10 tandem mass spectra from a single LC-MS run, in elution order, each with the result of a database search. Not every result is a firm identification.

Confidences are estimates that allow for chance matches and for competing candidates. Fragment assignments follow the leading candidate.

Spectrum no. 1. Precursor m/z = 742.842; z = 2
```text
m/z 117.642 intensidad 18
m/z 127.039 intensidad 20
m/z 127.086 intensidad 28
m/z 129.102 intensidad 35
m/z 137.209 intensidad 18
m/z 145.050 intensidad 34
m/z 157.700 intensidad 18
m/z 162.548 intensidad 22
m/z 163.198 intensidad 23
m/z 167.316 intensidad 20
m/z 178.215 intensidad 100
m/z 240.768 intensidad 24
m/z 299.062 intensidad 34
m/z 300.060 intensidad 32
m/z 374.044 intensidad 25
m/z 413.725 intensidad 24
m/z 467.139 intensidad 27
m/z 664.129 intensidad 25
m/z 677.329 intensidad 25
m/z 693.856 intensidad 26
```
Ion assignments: none
Putative peptide: none found

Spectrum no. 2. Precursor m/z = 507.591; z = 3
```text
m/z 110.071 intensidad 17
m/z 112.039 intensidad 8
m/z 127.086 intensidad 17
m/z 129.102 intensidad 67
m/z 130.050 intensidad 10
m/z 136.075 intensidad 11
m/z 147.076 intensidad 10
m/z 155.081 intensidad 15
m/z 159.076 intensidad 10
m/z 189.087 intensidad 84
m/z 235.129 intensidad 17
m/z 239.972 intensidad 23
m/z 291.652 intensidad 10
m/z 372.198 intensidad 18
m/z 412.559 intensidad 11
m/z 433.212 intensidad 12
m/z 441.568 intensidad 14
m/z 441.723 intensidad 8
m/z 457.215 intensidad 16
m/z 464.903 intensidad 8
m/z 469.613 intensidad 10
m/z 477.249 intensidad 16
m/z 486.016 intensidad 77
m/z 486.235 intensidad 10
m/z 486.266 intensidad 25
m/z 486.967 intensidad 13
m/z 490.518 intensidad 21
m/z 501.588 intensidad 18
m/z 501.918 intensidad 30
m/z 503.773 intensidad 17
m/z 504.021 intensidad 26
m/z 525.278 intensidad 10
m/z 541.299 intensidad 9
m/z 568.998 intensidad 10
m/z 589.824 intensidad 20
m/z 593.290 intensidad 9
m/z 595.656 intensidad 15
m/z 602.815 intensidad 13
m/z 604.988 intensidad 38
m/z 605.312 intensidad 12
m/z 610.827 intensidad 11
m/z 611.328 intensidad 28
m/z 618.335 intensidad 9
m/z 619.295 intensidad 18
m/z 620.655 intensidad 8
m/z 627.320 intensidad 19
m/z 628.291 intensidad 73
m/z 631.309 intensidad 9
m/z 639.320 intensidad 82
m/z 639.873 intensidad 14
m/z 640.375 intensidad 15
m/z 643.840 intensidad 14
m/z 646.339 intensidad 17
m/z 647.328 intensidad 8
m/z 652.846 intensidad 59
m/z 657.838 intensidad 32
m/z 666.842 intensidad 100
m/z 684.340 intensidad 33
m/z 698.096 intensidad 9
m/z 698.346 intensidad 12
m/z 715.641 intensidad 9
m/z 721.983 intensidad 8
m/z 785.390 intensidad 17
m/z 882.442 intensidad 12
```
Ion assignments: none
Putative peptide: unknown

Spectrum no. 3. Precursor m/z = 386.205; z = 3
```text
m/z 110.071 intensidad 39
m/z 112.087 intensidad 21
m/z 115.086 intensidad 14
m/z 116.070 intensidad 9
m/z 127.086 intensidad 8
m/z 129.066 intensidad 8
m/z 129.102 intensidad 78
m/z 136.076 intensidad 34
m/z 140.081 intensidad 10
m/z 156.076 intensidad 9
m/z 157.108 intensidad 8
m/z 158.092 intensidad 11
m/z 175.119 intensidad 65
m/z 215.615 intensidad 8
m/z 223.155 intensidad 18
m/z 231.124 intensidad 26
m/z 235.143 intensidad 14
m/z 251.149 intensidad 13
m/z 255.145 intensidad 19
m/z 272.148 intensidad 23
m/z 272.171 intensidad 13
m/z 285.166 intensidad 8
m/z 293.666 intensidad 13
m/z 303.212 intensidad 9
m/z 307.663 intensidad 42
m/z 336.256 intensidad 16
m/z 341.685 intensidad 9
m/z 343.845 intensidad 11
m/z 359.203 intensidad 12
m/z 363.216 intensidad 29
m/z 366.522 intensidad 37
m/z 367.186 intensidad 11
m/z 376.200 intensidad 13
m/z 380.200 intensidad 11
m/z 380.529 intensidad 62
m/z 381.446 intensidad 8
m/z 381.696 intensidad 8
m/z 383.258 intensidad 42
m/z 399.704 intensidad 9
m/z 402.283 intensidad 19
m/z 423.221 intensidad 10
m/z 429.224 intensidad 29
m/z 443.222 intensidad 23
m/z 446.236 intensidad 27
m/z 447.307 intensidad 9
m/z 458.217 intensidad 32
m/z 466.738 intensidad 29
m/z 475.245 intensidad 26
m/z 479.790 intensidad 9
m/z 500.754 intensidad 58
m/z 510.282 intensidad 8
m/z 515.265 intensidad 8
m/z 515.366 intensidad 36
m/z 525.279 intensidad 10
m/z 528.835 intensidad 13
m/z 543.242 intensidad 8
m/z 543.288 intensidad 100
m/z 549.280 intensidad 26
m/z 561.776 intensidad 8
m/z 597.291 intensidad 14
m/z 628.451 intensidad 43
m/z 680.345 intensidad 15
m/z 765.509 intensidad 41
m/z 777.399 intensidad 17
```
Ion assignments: none
Putative peptide: no peptide assigned

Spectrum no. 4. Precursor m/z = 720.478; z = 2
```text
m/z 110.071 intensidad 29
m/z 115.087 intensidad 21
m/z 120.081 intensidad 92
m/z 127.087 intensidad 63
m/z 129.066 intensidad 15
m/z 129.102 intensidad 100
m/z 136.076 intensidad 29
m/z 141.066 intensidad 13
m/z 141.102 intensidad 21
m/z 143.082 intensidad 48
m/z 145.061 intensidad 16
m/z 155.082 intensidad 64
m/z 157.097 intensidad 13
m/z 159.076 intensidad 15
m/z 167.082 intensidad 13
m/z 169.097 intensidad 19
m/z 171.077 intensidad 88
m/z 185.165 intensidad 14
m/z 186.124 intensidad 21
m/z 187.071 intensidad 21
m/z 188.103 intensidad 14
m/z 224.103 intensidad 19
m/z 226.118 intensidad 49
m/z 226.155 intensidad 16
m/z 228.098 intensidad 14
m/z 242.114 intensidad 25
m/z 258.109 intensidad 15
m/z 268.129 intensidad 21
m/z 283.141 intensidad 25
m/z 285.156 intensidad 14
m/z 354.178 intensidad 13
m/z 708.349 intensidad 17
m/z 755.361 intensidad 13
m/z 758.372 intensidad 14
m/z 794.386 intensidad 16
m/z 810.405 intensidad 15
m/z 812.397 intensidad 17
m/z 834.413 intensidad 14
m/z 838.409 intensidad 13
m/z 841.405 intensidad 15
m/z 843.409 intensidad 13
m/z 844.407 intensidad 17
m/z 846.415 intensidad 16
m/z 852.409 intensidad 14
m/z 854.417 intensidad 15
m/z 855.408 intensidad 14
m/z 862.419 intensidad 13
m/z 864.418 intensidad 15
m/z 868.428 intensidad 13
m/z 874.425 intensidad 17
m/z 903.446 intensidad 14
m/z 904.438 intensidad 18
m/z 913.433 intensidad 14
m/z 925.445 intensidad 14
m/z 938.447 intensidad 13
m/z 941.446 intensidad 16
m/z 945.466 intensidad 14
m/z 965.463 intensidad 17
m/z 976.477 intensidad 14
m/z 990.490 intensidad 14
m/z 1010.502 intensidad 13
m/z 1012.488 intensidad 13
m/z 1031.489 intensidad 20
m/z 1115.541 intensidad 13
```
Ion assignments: none
Putative peptide: no peptide assigned

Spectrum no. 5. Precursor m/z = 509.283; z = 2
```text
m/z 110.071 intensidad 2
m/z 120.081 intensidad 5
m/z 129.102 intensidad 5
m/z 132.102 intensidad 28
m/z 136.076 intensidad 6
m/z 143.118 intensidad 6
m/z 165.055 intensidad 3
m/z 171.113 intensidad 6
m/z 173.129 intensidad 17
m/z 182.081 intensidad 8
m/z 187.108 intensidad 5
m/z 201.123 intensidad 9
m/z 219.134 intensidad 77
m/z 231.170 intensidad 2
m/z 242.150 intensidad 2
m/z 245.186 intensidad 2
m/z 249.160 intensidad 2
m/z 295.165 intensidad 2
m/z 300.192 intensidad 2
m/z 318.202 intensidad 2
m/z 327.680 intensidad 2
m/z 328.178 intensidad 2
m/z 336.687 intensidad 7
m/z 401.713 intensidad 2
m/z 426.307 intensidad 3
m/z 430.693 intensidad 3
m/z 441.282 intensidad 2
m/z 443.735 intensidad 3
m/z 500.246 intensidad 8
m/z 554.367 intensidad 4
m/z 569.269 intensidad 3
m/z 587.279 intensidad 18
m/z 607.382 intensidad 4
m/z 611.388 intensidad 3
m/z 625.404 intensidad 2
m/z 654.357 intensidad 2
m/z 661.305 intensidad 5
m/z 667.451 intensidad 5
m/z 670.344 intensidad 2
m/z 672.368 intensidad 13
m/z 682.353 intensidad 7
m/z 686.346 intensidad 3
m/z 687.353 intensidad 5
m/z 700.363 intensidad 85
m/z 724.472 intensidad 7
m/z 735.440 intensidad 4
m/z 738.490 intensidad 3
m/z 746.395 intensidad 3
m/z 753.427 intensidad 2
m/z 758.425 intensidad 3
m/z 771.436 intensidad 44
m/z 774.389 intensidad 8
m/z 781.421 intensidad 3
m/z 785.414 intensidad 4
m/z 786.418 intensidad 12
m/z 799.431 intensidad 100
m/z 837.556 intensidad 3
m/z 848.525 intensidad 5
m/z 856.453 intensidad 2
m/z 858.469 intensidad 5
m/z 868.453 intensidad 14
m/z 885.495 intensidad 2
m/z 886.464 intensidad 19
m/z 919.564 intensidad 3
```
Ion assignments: 799.43 is b7, 700.36 is b6, 219.13 is y2, 771.44 is a7, 132.10 is y1, 886.46 is b8, 587.28 is b5, 868.45 is b8-H2O, 672.37 is a6, 201.12 is y2-H2O, 500.25 is b4, 682.35 is b6-H2O, 187.11 is internal VS, 858.47 is a8, 569.27 is b5-H2O, 781.42 is b7-H2O, 443.74 is b8++, 318.20 is y3, 300.19 is y3-H2O
Putative peptide: ERVDSLVSL
Match probability: 90%
Alternative assignments: nothing close
Elemental formula: C43H76N12O16 | Backbone bonds with an ion: 5 of 8

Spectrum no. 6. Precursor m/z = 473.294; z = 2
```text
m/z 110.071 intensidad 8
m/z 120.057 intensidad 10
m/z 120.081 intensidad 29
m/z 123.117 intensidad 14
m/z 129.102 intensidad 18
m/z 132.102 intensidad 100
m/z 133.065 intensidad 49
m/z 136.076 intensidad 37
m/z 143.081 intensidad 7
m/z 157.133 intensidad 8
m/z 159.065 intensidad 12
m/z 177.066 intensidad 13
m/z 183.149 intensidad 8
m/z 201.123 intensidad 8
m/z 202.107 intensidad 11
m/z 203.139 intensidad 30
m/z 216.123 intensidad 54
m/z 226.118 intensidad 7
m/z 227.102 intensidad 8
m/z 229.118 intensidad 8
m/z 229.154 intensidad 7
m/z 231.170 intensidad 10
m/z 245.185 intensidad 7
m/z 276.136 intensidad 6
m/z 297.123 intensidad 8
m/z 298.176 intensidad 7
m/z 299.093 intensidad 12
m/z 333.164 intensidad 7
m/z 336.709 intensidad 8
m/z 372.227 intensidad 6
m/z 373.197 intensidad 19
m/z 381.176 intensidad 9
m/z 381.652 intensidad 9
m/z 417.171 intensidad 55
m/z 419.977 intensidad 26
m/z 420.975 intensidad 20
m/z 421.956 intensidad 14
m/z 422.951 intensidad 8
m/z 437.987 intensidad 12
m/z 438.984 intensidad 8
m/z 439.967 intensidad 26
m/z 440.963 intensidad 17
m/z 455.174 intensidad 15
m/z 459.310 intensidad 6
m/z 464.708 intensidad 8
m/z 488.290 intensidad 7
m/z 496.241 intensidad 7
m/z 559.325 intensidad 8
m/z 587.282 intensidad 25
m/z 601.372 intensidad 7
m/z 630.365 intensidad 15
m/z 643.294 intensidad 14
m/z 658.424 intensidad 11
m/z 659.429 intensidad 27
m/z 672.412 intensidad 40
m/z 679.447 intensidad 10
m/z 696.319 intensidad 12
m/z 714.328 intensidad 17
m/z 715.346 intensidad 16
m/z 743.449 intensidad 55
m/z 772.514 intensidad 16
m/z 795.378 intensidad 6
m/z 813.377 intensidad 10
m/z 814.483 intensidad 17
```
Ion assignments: 132.10 is y1, 743.45 is b7, 672.41 is b6, 203.14 is y2, 814.48 is b8, 679.45 is b7-CH4SO, 336.71 is b6++, 601.37 is b5, 488.29 is b4, 276.14 is b2, 372.23 is b7++
Putative peptide: M(+15.99)KVLLAAAL
Match probability: 90%
Alternative assignments: nothing close
Elemental formula: C43H80N10O11S | Backbone bonds with an ion: 6 of 8 | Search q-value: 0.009 | Protein's organism: Homo sapiens

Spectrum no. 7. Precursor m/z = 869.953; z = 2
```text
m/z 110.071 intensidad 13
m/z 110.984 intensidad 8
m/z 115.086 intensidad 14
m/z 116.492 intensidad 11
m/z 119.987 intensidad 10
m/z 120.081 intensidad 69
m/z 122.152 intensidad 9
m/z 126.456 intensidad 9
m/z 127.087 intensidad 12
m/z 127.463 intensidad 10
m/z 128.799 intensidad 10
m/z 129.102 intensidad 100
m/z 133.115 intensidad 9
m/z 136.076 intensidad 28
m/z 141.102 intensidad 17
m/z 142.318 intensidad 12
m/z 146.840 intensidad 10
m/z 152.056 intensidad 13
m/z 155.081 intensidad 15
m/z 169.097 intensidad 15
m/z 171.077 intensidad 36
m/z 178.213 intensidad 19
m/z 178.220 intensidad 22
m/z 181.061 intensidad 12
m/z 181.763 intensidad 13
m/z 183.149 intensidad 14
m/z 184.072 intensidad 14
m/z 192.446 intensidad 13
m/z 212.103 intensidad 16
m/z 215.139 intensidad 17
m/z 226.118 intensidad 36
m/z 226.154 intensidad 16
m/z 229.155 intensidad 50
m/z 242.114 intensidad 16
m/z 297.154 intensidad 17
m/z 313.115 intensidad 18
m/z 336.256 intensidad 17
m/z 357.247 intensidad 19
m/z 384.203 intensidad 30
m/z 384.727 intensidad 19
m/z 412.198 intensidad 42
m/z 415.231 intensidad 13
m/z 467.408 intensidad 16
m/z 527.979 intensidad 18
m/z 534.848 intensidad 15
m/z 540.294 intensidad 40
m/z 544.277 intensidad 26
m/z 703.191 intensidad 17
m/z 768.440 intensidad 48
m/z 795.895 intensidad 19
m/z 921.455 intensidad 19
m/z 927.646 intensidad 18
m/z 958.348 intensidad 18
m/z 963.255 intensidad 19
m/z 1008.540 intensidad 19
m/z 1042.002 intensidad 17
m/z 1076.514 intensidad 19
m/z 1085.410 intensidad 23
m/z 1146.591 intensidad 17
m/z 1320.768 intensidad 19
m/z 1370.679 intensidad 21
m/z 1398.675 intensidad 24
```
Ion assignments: none
Putative peptide: not identified

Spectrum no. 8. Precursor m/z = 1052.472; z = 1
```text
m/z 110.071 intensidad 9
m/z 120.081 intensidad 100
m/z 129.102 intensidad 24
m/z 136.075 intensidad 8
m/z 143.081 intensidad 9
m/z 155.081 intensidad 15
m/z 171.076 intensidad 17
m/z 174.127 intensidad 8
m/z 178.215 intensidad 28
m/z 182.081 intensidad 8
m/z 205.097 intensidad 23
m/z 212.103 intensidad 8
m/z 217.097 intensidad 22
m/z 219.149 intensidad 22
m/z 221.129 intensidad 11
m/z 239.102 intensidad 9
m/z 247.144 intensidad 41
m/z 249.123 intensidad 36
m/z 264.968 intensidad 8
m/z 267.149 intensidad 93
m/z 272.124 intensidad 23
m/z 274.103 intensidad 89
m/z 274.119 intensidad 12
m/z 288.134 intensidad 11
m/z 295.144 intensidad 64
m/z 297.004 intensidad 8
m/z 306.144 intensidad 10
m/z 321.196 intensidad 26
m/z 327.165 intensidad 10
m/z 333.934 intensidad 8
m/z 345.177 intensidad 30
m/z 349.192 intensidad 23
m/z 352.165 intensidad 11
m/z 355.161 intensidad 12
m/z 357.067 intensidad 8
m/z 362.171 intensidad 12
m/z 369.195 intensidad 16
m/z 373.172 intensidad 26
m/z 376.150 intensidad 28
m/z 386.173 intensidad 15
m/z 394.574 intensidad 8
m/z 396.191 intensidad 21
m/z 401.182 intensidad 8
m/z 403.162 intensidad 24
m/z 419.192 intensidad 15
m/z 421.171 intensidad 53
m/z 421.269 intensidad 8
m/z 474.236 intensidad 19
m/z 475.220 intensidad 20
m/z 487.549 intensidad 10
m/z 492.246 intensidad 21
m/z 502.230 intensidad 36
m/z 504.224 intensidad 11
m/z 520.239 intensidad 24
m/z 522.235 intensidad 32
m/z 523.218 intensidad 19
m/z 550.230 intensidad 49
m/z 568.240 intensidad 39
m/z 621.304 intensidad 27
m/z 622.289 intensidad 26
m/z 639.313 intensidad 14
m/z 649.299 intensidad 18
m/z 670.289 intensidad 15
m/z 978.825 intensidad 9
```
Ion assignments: 120.08 is Imm-F, 267.15 is a2, 274.10 is internal TGD, 295.14 is b2, 421.17 is internal FTGD, 550.23 is b5-H2O, 568.24 is b5, 373.17 is internal TGDV, 272.12 is internal GDV, 396.19 is b3, 649.30 is b6-H2O, 386.17 is y3, 419.19 is internal GDVF, 362.17 is internal DVF, 288.13 is internal FTG-H2O, 306.14 is internal FTG, 239.10 is y2, 136.08 is Imm-Y, 182.08 is y1
Putative peptide: FFTGDVFGY
Match probability: 95%
Alternative assignments: nothing close
Elemental formula: C53H65N9O14 | Backbone bonds with an ion: 6 of 8 | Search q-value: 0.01 | Protein's organism: Homo sapiens

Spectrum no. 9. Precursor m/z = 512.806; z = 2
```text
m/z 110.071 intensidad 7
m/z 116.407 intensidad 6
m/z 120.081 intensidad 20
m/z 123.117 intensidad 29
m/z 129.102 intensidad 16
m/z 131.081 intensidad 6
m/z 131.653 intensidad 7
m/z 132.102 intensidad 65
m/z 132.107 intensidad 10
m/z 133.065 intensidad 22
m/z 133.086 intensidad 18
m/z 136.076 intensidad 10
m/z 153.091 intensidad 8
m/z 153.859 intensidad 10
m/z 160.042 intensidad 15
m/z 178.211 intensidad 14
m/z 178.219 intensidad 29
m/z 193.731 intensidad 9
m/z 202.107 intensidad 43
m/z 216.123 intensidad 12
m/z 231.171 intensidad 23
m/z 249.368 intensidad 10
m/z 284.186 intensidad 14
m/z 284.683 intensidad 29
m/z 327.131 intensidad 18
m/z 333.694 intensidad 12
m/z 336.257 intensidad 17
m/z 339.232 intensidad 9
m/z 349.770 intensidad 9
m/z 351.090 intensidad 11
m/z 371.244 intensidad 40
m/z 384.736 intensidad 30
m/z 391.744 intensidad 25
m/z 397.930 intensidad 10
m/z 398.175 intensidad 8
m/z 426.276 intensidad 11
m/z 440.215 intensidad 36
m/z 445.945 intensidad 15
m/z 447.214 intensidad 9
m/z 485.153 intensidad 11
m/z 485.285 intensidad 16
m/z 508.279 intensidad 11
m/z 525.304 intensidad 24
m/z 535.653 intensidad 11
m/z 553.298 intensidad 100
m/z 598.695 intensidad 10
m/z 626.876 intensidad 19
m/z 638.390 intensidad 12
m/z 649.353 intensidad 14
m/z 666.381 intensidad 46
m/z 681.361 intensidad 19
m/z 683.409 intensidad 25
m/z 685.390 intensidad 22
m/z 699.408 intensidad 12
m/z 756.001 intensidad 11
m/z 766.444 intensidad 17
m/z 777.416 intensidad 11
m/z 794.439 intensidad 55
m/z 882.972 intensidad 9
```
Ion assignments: 553.30 is b5, 132.10 is y1, 794.44 is b7, 666.38 is b6, 440.22 is b4, 525.30 is a5, 231.17 is y2, 681.36 is internal PDNILQ, 327.13 is internal PDN, 766.44 is a7, 649.35 is b6-NH3, 638.39 is a6, 777.42 is b7-NH3
Putative peptide: LPDNILQVL
Match probability: 90%
Alternative assignments: nothing close
Elemental formula: C47H81N11O14 | Backbone bonds with an ion: 5 of 8 | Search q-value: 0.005 | Protein's organism: Homo sapiens

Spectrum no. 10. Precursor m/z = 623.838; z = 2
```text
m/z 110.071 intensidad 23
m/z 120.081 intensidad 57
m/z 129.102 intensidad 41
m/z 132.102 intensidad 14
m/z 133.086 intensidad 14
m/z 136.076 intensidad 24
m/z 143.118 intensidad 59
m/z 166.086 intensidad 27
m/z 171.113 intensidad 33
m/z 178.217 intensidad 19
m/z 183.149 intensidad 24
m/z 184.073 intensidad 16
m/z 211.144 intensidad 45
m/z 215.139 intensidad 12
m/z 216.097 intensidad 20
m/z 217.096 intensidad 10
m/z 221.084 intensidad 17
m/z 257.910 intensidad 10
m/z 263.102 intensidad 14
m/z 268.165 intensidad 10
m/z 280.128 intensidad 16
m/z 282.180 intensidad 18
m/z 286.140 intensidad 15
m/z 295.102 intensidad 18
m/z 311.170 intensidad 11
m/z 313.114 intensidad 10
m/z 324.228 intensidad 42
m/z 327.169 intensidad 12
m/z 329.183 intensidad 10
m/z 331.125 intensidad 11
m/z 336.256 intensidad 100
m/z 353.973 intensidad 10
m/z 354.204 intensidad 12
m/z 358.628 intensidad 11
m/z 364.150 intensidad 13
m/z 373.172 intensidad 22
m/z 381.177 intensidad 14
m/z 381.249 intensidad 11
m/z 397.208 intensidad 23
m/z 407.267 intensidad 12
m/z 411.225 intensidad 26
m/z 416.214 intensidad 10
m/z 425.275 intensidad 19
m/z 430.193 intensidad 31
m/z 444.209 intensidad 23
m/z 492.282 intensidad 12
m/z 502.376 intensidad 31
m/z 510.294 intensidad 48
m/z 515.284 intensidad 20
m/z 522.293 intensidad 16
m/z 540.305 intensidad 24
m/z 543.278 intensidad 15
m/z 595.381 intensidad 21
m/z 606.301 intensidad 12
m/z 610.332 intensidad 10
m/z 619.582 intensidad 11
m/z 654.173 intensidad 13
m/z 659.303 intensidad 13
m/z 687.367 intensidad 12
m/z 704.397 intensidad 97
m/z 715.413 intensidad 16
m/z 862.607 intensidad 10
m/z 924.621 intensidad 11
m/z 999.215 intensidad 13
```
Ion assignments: 704.40 is y6, 143.12 is a2, 120.08 is Imm-F, 324.23 is internal IPL, 171.11 is b2, 430.19 is b5, 166.09 is y1, 373.17 is b4, 515.28 is a6, 425.28 is internal PLLT, 280.13 is y2, 286.14 is b3, 543.28 is b6, 263.10 is y2-NH3, 381.18 is y3, 364.15 is y3-NH3, 687.37 is y6-NH3, 381.25 is internal GIPL, 311.17 is internal LTN-H2O, 329.18 is internal LTN, 268.17 is internal GIP
Putative peptide: AVDSGIPLLTNF
Match probability: 99%
Alternative assignments: nothing close
Elemental formula: C57H91N13O18 | Backbone bonds with an ion: 8 of 11 | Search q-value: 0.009 | Protein's organism: Homo sapiens

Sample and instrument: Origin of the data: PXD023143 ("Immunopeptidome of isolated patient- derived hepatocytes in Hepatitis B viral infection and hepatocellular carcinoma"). The sample analysed here came from Homo sapiens. Experimental condition: extract: HLA-I bound peptides (immunoprecipitation). These peptides were analyzed without prior protease digestion. Fragmentation by HCD; spectra measured on Orbitrap Fusion Lumos.